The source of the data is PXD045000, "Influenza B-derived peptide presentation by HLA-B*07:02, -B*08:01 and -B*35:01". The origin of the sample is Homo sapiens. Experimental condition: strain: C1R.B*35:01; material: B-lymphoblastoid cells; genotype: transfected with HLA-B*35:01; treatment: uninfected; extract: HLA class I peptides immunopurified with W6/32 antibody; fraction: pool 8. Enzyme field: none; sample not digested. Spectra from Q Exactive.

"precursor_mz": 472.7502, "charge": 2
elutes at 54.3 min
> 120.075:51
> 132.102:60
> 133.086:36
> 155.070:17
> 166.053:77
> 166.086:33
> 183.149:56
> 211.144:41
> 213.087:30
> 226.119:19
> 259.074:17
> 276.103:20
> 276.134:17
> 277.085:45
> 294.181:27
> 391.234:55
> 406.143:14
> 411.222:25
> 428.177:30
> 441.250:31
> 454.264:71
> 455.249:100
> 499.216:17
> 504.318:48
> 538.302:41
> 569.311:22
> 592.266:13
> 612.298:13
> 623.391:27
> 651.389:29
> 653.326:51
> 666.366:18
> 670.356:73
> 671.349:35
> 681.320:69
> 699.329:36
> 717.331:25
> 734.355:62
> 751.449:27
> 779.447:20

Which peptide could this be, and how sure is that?
LPPPVFQM[Oxidation] - near certain, 99%

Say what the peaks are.
y1 at 166.053; y6-CH4SO at 670.356; y6 at 734.355; a2 at 183.149; internal-PPPV at 391.234; b5 at 504.318; y2-NH3 at 277.085; b2 at 211.144; internal-PPPVF at 538.302; internal-PPVF at 441.250; b6 at 651.389; a7 at 751.449; internal-PPV at 294.181; a6 at 623.391; y6-NH3 at 717.331; internal-PPVFQ at 569.311; y2-H2O at 276.103; b7 at 779.447; internal-PPPVFQ at 666.366

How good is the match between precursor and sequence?
theoretical_mz=472.7491; error=+2.2 ppm.

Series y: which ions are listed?
y1 and y6.

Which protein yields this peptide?
Mitochondrial import receptor subunit TOM20 homolog (TOMM20, Q15388), residues 114 to 121.

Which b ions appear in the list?
b2, b5, b6 and b7.